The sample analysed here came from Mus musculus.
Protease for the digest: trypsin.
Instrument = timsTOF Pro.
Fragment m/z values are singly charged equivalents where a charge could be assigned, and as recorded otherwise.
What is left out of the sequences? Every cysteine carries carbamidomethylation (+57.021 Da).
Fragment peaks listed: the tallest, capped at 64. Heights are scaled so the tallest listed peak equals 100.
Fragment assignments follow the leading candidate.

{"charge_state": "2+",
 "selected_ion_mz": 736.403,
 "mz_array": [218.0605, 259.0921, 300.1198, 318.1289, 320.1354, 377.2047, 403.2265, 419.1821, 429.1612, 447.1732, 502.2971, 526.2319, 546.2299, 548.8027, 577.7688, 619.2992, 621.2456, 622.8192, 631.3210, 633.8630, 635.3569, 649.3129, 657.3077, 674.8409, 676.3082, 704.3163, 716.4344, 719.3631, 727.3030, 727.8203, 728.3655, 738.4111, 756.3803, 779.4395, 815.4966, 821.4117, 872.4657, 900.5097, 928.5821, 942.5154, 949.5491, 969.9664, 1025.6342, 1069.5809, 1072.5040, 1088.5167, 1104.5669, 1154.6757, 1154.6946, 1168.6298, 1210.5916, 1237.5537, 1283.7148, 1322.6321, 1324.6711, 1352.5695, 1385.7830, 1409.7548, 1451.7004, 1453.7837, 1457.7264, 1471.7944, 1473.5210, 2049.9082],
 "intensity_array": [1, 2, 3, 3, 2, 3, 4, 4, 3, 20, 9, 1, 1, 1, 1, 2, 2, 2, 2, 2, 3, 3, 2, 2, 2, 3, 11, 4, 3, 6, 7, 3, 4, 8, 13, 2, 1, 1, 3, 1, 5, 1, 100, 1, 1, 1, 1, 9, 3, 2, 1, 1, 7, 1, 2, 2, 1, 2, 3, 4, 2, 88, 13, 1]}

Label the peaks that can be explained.
- 403.2265: y3 +VER
- 502.2971: y4 +V
- 716.4344: y5 +K(+86.04)
- 815.4966: y6 +V
- 928.5821: y7 +I
- 1025.6342: y8 +P
- 1154.6757: y9 +E
- 1283.7148: y10 +E
- 318.1289: b3 +STE
- 447.1732: b4 +E
- 657.3077: b6 +PI
- 756.3803: b7 +V
- 1069.5809: b9 +K(+86.04)V
- 1168.6298: b10 +V
- 300.1198: b3-H2O
- 429.1612: b4-H2O
- 1471.7944: parent
- 259.0921: internal EE

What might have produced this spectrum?
STEEPIVK(+86.04)VVER
Confidence in the match: highly likely, 90%

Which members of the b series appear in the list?
b3, b4, b6, b7, b9 and b10.

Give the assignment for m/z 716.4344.
The peak at m/z 716.4344 comes from y5, that is, the last 5 residues (KVVER), charge 1+.

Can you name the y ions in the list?
y3, y4, y5, y6, y7, y8, y9 and y10.

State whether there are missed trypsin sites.
No, none.